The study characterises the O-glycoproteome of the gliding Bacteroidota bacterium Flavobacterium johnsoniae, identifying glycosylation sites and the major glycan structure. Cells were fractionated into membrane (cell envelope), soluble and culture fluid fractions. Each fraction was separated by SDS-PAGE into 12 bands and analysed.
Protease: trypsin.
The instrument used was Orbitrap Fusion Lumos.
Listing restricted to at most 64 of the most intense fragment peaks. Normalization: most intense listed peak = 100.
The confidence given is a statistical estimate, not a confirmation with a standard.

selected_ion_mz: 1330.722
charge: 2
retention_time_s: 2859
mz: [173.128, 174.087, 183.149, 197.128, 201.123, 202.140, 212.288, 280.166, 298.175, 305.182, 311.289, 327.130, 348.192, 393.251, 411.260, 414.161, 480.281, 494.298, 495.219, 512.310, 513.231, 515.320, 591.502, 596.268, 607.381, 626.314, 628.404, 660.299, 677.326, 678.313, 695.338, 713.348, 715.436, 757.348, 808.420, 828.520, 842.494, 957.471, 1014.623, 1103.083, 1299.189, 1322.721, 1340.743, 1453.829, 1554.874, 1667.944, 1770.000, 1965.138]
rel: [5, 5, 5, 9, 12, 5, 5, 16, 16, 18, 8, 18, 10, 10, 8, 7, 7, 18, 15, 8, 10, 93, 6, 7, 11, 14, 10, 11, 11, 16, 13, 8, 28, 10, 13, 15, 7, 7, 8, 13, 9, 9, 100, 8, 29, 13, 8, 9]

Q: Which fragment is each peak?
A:
| m/z | ion |
|---|---|
| 1340.743 | y13 |
| 515.320 | y5 |
| 1554.874 | y15 |
| 715.436 | y7 |
| 305.182 | y3 |
| 327.130 | internal PND |
| 298.175 | internal PVT |
| 678.313 | b7-H2O |
| 280.166 | internal PVT-H2O |
| 828.520 | y8 |
| 626.314 | internal PNDSVI |
| 201.123 | b2 |
| 513.231 | internal PNDSV |
| 348.192 | b3 |
| 628.404 | y6 |
| 1965.138 | y19 |
| 197.128 | internal PV |
| 1322.721 | y13-H2O |
| 512.310 | internal PVTIT |
| 1453.829 | y14 |
| 411.260 | internal PVTI |
| 1014.623 | y10 |
| 414.161 | internal PNDS |
| 173.128 | a2 |

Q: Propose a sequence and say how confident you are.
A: TVFSSSSPVTITIPNDSVISLPIGTK (confidence 99%)